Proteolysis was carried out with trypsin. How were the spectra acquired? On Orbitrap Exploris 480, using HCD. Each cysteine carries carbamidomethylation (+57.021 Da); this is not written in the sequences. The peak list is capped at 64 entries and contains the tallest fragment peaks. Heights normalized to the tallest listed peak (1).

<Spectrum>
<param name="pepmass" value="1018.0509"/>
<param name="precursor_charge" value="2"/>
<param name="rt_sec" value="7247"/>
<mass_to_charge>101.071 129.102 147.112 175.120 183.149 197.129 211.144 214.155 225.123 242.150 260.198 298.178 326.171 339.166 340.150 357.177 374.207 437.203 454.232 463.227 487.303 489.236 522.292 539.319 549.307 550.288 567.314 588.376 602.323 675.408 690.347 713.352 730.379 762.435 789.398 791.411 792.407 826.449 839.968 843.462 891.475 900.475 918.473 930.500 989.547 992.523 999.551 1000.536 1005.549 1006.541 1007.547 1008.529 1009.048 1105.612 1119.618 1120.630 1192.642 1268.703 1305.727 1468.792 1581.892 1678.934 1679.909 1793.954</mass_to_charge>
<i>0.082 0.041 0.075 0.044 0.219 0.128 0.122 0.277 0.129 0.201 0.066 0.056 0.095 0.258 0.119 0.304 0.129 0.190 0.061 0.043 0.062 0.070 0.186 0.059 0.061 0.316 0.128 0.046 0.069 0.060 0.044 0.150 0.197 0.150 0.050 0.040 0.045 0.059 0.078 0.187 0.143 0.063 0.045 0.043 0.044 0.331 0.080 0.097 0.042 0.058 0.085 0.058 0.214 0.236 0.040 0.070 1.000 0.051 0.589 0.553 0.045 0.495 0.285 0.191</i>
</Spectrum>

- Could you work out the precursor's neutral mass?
  2034.087 Da, where the mass equals 2 times (m/z − 1.00728).

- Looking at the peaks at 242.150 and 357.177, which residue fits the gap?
  The separation is 115.027, consistent with aspartate (D) at residue mass 115.027.

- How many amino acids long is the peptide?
  Number of residues: 18.

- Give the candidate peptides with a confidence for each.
  QLDPIYISLTESSTNLLK
Probability: 99%

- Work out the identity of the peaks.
  a1 101.07; y1-H2O 129.10; y1 147.11; internal-PI-CO 183.15; internal-PI 211.14; a2 214.16; b2-NH3 225.12; b2 242.15; y2 260.20; internal-LDP 326.17; b3-H2O 339.17; b3-NH3 340.15; b3 357.18; internal-PIY 374.21; b4-NH3 437.20; b4 454.23; internal-DPIY 489.24; a5 539.32; b5-H2O 549.31; b5-NH3 550.29; b5 567.31; y5 588.38; y6 675.41; b6-NH3 713.35; b6 730.38; y7 762.44; b7-NH3 826.45; y15++ 839.97; b7 843.46; y8 891.48; b8 930.50; y9 992.52; prec-H2O++ 1009.05; y10 1105.61; y11 1192.64; y12 1305.73; y13 1468.79; y14 1581.89; y15 1678.93; y16 1793.95